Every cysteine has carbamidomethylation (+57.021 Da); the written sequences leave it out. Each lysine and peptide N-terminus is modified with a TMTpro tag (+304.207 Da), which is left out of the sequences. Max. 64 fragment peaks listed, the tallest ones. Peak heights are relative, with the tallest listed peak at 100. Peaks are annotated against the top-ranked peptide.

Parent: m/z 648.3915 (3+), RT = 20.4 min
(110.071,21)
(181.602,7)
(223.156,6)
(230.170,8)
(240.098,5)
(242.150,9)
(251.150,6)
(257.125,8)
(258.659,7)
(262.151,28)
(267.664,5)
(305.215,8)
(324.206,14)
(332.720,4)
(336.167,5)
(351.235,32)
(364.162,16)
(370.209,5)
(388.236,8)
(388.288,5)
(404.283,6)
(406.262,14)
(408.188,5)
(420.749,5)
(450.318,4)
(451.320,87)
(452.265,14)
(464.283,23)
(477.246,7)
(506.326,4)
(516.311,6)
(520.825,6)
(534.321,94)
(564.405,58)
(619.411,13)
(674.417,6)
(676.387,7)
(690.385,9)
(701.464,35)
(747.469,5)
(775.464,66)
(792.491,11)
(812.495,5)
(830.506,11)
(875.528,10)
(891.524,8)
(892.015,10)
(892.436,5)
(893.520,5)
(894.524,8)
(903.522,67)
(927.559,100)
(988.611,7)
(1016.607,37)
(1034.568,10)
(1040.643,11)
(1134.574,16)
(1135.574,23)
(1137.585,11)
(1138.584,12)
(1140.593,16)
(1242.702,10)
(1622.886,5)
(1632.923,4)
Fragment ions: 451.320 (y1 +K) | 564.405 (y2 +I) | 701.464 (y3 +H) | 351.235 (y3++) | 830.506 (y4 +E) | 927.559 (y5 +P) | 464.283 (y5++) | 1040.643 (y6 +L) | 520.825 (y6++) | 406.262 (b1 +T) | 534.321 (b2 +Q) | 775.464 (b4 +IQ) | 903.522 (b5 +Q) | 1016.607 (b6 +L) | 1242.702 (b8 +PE) | 690.385 (b9++ +H) | 812.495 (y4-H2O) | 516.311 (b2-H2O) | 506.326 (a2) | 619.411 (a3) | 747.469 (a4) | 875.528 (a5) | 988.611 (a6) | 223.156 (internal HI-CO) | 242.150 (internal QI) | 251.150 (internal HI) | 257.125 (internal QQ) | 364.162 (internal PEH) | 370.209 (internal QIQ) | 477.246 (internal LPEH) | 110.071 (immonium H) | 305.215 (tag ion)
Rank 1: TQIQQLPEHIK
How sure: 0.99
PTMs: only the fixed ones
Calculated monoisotopic mass: 1942.1497 Da
Precursor error: +1.5 ppm
From protein: Small ribosomal subunit protein uS10m (Mrps10, Q80ZK0)
Protein's organism: Mus musculus

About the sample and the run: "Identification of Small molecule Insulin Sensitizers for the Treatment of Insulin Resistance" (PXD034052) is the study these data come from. Sample species: Mus musculus. Sample details: multiplex: pooled TMTpro-16plex channels of mixed experimental conditions. The protein sample was treated with trypsin for digestion. Which instrument and fragmentation? Orbitrap Eclipse and HCD.